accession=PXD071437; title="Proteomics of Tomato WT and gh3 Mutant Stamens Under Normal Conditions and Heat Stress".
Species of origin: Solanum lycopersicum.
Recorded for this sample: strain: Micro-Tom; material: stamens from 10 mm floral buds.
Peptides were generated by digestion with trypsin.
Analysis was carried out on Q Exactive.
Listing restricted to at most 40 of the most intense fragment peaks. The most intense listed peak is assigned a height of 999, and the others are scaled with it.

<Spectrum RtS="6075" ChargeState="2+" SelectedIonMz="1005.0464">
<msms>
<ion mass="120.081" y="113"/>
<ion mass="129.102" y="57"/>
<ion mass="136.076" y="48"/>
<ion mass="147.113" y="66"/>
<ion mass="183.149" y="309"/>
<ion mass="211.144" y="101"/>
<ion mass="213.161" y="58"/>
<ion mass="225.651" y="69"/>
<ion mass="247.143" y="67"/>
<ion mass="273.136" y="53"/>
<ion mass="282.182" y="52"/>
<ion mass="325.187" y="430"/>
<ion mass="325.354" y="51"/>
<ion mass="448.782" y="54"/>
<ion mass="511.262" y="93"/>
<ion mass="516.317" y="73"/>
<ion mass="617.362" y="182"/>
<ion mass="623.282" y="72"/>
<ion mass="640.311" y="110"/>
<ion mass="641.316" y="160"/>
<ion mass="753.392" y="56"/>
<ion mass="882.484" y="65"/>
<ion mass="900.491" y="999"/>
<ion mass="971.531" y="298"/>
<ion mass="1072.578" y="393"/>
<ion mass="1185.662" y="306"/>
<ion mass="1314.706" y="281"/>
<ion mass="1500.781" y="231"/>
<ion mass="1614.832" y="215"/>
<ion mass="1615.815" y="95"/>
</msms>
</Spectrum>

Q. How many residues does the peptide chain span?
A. 18 amino acid residues.

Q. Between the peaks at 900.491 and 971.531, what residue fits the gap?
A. The step is 71.040; alanine (A) has residue mass 71.037 and matches it.

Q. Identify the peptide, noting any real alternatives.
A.
#1 ALPINWELTAPWTGAQLK | 0.99

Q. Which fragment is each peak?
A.
- y1-H2O, 129.102
- y1, 147.113
- internal LP-CO, 183.149
- internal LP, 211.144
- b3, 282.182
- internal PIN, 325.187
- y5, 516.317
- y6, 617.362
- internal PINWE, 640.311
- internal PINWEL, 753.392
- y8-H2O, 882.484
- y8, 900.491
- y9, 971.531
- y10, 1072.578
- y11, 1185.662
- y12, 1314.706
- y13, 1500.781
- y14, 1614.832

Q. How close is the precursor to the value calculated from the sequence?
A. The expected m/z is 1005.0464, making the error 0.0 ppm.